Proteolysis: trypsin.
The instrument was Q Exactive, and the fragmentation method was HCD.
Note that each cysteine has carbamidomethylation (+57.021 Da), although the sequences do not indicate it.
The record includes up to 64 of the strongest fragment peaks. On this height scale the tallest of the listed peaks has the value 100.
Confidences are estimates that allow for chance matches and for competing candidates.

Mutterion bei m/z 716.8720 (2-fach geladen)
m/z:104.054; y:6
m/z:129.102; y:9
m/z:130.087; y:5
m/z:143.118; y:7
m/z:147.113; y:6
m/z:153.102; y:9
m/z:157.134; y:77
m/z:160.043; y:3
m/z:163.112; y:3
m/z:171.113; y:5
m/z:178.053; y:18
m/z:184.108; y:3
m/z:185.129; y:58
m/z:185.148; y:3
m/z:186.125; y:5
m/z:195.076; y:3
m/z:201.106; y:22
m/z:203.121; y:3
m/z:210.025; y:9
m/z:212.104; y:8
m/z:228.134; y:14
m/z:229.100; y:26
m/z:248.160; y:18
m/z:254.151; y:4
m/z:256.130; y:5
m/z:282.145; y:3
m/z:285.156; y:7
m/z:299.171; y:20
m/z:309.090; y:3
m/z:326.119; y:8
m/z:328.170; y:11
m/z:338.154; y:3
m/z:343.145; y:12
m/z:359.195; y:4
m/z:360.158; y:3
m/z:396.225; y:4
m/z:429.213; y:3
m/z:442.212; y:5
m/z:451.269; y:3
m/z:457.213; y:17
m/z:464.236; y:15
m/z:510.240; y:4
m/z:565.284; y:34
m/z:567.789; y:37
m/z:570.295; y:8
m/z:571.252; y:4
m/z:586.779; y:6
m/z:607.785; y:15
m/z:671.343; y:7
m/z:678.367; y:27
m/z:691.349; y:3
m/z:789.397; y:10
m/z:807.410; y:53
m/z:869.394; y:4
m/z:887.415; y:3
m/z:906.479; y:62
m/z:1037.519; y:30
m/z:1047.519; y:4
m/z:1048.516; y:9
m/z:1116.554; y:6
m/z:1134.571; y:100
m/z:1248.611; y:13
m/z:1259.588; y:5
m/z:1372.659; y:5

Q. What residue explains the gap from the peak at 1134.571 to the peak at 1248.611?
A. Gap: 114.040 | Match: asparagine (N) | Residue mass: 114.043

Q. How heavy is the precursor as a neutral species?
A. (m/z − 1.00728) × 2 = 1431.729 Da.

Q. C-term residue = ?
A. K (lysine).

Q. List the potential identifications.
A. ALNPMVEITSETK [99%]

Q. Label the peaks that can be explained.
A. 1134.571 y(10) | 157.134 a(2) | 906.479 y(8) | 185.129 b(2) | 807.410 y(7) | 567.789 y(10)++ | 565.284 y(5) | 1037.519 y(9) | 678.367 y(6) | 229.100 internal-PM | 201.106 internal-PM-CO | 299.171 b(3) | 248.160 y(2) | 457.213 internal-PMVE | 464.236 y(4) | 228.134 internal-LN | 1248.611 y(11) | 343.145 internal-NPM | 328.170 internal-PMV | 789.397 y(7)-H2O | 129.102 y(1)-H2O | 212.104 internal-NP | 570.295 internal-PMVEI | 671.343 internal-PMVEIT | 147.113 y(1) | 1116.554 y(10)-H2O | 104.054 M immonium | 442.212 internal-NPMV | 130.087 y(1)-NH3 | 510.240 b(5)-NH3 | 396.225 b(4) | 359.195 y(3)-H2O | 282.145 b(3)-NH3 | 184.108 internal-NP-CO | 360.158 internal-MVE

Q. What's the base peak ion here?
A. The peak at m/z 1134.571 comes from y(10), that is, the last 10 residues (PMVEITSETK), charge 1+.

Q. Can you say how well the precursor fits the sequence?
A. By calculation the m/z is 716.8712, which means an error of +1.1 ppm.

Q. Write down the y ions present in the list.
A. y1, y2, y4, y5, y6, y7, y8, y9, y10 and y11.

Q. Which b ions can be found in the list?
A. b2, b3 and b4.